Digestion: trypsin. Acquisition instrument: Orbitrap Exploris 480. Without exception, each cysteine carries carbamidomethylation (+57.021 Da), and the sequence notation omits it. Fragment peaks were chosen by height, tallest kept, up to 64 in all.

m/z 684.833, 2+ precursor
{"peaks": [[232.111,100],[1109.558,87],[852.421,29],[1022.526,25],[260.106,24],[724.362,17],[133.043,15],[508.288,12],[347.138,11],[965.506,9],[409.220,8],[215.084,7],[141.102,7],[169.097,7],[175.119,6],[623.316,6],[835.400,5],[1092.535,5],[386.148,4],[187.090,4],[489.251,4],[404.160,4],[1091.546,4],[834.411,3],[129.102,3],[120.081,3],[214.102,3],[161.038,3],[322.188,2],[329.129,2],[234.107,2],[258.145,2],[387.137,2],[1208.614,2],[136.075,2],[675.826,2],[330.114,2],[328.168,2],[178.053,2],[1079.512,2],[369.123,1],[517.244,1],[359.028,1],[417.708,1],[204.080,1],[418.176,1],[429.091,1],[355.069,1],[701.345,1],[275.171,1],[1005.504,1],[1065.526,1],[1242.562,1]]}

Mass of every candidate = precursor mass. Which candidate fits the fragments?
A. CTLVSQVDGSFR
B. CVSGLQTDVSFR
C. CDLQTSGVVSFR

CVSGLQTDVSFR, option B. Compare the matched b and y ions: 4 for A, 14 for B and 5 for C.

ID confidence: 99%
Peak annotations:
120.081 immonium F
133.043 a1
175.119 y1
232.111 a2
258.145 int(SGL)
260.106 b2
322.188 y2
329.129 b3-18
347.138 b3
386.148 b4-18
404.160 b4
409.220 y3
417.708 y7-18^2
489.251 a5
508.288 y4
517.244 b5
623.316 y5
675.826 parent-18^2
724.362 y6
834.411 y7-18
835.400 y7-17
852.421 y7
965.506 y8
1005.504 y9-17
1022.526 y9
1091.546 y10-18
1092.535 y10-17
1109.558 y10